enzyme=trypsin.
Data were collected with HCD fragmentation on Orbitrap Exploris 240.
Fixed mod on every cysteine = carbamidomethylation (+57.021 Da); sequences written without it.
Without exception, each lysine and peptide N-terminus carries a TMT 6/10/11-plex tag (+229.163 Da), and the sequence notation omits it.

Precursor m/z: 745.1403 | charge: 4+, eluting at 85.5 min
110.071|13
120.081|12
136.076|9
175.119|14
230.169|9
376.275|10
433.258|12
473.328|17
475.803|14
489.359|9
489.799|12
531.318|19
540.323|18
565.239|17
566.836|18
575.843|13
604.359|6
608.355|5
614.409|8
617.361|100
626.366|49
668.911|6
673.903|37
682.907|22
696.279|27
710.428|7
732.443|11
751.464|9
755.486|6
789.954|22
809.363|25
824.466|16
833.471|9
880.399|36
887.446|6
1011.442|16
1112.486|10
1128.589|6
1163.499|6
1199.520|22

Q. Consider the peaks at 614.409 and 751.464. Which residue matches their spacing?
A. A residue mass of 137.059, that of histidine (H), matches the observed gap of 137.055.

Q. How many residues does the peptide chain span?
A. Its length is 26 residues.

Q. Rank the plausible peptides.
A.
* LGTLHGGLTATLVDSISTMALMCTER (near certain)

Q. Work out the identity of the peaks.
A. 110.07 = imm(H), 175.12 = y1, 230.17 = cleaved tag, 433.26 = b7++, 473.33 = a3, 489.80 = b8++, 531.32 = b9-H2O++, 540.32 = b9++, 565.24 = y4, 566.84 = b10-H2O++, 575.84 = b10++, 614.41 = b4, 617.36 = b11-H2O++, 626.37 = b11++, 673.90 = b12-H2O++, 682.91 = b12++, 696.28 = y5, 732.44 = b13++, 751.46 = b5, 789.95 = b14++, 809.36 = y6, 824.47 = b15-H2O++, 833.47 = b15++, 880.40 = y7, 1011.44 = y8, 1112.49 = y9, 1199.52 = y10

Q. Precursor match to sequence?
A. That is an error of +1.2 ppm, since the calculated m/z is 745.1394.

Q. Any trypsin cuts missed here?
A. Count: 0.